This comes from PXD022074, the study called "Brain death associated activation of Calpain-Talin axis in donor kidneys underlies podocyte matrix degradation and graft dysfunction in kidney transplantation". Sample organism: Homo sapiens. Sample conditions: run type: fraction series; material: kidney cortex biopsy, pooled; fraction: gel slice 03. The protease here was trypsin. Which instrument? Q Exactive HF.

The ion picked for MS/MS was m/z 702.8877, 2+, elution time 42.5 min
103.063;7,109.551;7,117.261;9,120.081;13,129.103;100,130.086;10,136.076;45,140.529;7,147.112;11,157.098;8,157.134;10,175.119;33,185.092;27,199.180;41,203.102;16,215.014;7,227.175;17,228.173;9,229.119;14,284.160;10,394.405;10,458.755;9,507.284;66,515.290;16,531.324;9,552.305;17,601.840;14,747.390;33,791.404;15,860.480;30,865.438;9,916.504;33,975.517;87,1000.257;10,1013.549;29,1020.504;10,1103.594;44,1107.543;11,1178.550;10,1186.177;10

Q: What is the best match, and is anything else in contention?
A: TTVKDLSELGSVR
Certainty: confident

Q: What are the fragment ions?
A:
ion	m/z
y9	975.517
y10	1103.594
y7	747.390
y1	175.119
y8	860.480
b2-H2O	185.092
y10^2	552.305
b2	203.102
y11^2	601.840
b3-H2O	284.160
y5	531.324

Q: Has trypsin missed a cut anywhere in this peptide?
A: Missed after K4; count 1.

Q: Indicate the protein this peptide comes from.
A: Plectin (PLEC, Q15149), residues 3473 to 3485.

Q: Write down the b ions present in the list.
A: b2.

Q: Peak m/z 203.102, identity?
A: mz=203.102; ion=b2; description=the first 2 residues (TT), charge 1+